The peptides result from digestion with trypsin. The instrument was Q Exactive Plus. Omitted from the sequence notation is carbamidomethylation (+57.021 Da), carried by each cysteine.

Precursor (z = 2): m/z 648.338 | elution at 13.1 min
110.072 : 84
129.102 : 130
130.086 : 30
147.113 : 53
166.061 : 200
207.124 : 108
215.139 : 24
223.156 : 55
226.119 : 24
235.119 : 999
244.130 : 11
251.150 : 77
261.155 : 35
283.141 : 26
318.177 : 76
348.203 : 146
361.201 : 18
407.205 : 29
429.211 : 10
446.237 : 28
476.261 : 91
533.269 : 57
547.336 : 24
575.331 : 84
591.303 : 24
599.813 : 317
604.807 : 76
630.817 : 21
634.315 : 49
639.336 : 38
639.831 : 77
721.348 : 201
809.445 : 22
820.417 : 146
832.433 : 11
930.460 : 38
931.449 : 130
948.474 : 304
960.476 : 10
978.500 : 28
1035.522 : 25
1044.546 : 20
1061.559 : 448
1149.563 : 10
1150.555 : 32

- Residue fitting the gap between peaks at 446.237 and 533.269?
  The gap is 87.032, which matches serine (S), residue mass 87.032.

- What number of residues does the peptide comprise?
  The peptide has 12 residues.

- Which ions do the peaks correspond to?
  - y1 +K, 147.113
- y2 +N, 261.155
- y3 +G, 318.177
- y4 +Q, 446.237
- y5 +S, 533.269
- y6 +T, 634.315
- y7 +S, 721.348
- y8 +V, 820.417
- y9 +Q, 948.474
- y10 +I, 1061.559
- y11^2 +H, 599.813
- b2 +PH, 235.119
- b3 +I, 348.203
- b4 +Q, 476.261
- b5 +V, 575.331
- b9, 978.500
- b10 +G, 1035.522
- b11 +N, 1149.563
- y1-H2O, 129.102
- y1-NH3, 130.086
- y2-NH3, 244.130
- y4-NH3, 429.211
- y9-H2O, 930.460
- y9-NH3, 931.449
- y11-NH3^2, 591.303
- b8-H2O, 832.433
- a2, 207.124
- a5, 547.336
- precursor-H2O^2, 639.336
- precursor-NH3^2, 639.831
- int HI-CO, 223.156
- int HI, 251.150
- imm(H), 110.072

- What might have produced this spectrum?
  1) PHIQVSTSQGNK	very strong, 99%

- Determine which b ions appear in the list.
  b2, b3, b4, b5, b9, b10 and b11.